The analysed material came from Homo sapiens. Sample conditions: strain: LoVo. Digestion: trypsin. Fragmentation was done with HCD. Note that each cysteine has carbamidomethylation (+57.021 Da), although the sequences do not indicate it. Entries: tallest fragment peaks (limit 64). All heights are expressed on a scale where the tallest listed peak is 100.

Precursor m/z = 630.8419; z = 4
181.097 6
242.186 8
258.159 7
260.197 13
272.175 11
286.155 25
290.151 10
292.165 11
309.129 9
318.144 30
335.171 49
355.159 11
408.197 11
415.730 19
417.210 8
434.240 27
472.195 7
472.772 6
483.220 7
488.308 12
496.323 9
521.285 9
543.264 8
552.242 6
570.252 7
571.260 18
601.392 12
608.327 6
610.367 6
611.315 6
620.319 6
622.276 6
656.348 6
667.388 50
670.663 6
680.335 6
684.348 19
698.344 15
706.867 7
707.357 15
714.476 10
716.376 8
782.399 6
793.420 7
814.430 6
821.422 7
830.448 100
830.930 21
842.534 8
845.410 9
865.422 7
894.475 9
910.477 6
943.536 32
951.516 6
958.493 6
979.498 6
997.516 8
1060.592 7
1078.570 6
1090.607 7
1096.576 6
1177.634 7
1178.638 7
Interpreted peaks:
y2 260.20
y4 496.32
y5 610.37
y6 667.39
y7 830.45
y7^2 415.73
y8 943.54
y9 1090.61
y10 1177.63
y16^2 894.48
b2 335.17
b3 434.24
b4 620.32
b10^2 608.33
y2-H2O 242.19
y15-H2O^2 821.42
b2-NH3 318.14
b3-NH3 417.21
b5-NH3 716.38
b12-H2O^2 706.87
b12-NH3^2 707.36
int(VW-CO) 258.16
int(VW) 286.16
int(GNH) 309.13
int(PGAE) 355.16
int(GNHV) 408.20
int(YGNH) 472.20
int(PGAEQ) 483.22
int(PGAEQS) 570.25
y10 13C 1178.64
Suggested sequence: (carb)-YKVWIKPGAEQSFLYGNHVLK 0.99
Elemental formula: C120H178N30O30
Calculated monoisotopic mass: 2519.3325 Da
Error: +2.4 ppm
Matched intensity: 63%
Bond coverage: 13 of 20
Species: Homo sapiens
Measured neutral mass: 2519.338 Da
Residues whose order the peaks leave open: Y1-K2, K6-E10, H18-V19, L20-K21